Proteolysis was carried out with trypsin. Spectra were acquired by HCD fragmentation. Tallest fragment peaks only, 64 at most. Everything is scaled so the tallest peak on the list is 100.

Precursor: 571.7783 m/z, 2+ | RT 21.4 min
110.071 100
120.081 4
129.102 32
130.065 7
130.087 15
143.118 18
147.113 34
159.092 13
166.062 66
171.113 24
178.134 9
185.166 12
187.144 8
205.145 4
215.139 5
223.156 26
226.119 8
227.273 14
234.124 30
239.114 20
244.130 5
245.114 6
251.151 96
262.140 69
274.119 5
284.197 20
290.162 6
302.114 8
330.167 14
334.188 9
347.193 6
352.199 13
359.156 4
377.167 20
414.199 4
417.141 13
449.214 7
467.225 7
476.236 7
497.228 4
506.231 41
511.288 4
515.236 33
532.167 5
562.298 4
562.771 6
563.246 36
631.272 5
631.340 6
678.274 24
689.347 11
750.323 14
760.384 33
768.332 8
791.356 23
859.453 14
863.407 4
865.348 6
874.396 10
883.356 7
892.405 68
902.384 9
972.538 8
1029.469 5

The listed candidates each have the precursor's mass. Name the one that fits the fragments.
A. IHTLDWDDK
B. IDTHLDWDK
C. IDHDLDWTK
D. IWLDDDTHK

Answer A: IHTLDWDDK. b and y ion matches: 11 for A, 7 for B, 3 for C and 3 for D.

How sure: firm, 99%
Fragment assignments: 110.071 [immonium H]; 129.102 [y(1)-H2O]; 130.087 [y(1)-NH3]; 147.113 [y(1)]; 159.092 [immonium W]; 187.144 [internal TL-CO]; 215.139 [internal TL]; 223.156 [a(2)]; 239.114 [internal HT]; 244.130 [y(2)-H2O]; 245.114 [y(2)-NH3]; 251.151 [b(2)]; 262.140 [y(2)]; 274.119 [internal DW-CO]; 302.114 [internal DW]; 330.167 [internal TLD]; 334.188 [b(3)-H2O]; 352.199 [b(3)]; 359.156 [y(3)-H2O]; 377.167 [y(3)]; 417.141 [internal DWD]; 467.225 [internal HTLD]; 506.231 [y(8)-H2O^2]; 515.236 [y(8)^2]; 532.167 [internal DWDD]; 562.298 [b(5)-H2O]; 562.771 [p-H2O^2]; 563.246 [y(4)]; 678.274 [y(5)]; 791.356 [y(6)]; 863.407 [b(7)-H2O]; 874.396 [y(7)-H2O]; 892.405 [y(7)]; 1029.469 [y(8)]